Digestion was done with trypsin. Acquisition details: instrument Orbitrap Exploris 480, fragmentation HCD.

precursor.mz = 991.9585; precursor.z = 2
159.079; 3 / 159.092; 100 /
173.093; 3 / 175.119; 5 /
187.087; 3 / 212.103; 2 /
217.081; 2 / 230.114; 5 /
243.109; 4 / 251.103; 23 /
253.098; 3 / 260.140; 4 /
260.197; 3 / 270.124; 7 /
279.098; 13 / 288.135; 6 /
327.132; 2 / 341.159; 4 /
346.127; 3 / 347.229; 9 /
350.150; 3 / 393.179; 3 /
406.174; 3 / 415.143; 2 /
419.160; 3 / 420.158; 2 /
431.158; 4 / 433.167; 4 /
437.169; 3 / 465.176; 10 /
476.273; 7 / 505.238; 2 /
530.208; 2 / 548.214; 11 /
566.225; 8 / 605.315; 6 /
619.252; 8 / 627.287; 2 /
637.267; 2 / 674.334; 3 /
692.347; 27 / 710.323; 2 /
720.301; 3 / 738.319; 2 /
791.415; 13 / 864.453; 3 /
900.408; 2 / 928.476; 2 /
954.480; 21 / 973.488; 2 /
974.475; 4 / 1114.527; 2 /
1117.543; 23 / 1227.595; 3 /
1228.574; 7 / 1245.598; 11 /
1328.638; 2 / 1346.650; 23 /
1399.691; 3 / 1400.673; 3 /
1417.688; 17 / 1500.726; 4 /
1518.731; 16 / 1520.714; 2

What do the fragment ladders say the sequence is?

The precursor m/z of 991.9585 at charge 2+ translates to a neutral mass of 1981.902 Da.

y fragments, read from the C-terminus, starting with one water and one proton (19.018):
y2 260.197: +241.179 = a gap that fits K + L/I (order open)
y3 347.229: +87.032 = S
y4 476.273: +129.044 = E
y5 605.315: +129.042 = E
y6 692.347: +87.032 = S
y7 791.415: +99.068 = V
y8 954.480: +163.065 = Y
y9 1117.543: +163.063 = Y
y10 1245.598: +128.055 = Q
y11 1346.650: +101.052 = T
y12 1417.688: +71.038 = A
y13 1518.731: +101.043 = T
MH+ exceeds the last y ion by 464.18, corresponding to residues left unassigned

Start at 1.007 (a proton) and follow the b series from the N-terminus:
b2 279.098: +278.091 = a gap that fits D + Y, or F + M, or M + M(+15.99) (order open)
b3 465.176: +186.078 = W
b4 566.225: +101.049 = T
b5 637.267: +71.042 = A

The steps fix {278.091}WTATQYYVSEES{241.179}, where a mass stands for residues that they leave open.

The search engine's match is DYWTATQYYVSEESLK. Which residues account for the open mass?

DY weighs 278.090, for the gap of 278.091.
LK weighs 241.179, for the gap of 241.179.
Its calculated mass is 1981.895 Da, and the precursor gives 1981.902.

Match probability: 0.99
Labelled peaks:
- 159.092: imm. W
- 173.093: int(TA)
- 212.103: int(TQ-18)
- 217.081: int(SE)
- 230.114: int(TQ)
- 251.103: a2
- 260.140: int(WT-28)
- 260.197: y2
- 270.124: int(WT-18)
- 279.098: b2
- 288.135: int(WT)
- 327.132: int(YY)
- 346.127: int(SEE)
- 347.229: y3
- 350.150: int(YW)
- 393.179: int(TQY)
- 465.176: b3
- 476.273: y4
- 548.214: b4-18
- 566.225: b4
- 605.315: y5
- 619.252: b5-18
- 637.267: b5
- 674.334: y6-18
- 692.347: y6
- 720.301: b6-18
- 791.415: y7
- 954.480: y8
- 1117.543: y9
- 1227.595: y10-18
- 1228.574: y10-17
- 1245.598: y10
- 1328.638: y11-18
- 1346.650: y11
- 1400.673: y12-17
- 1417.688: y12
- 1500.726: y13-18
- 1518.731: y13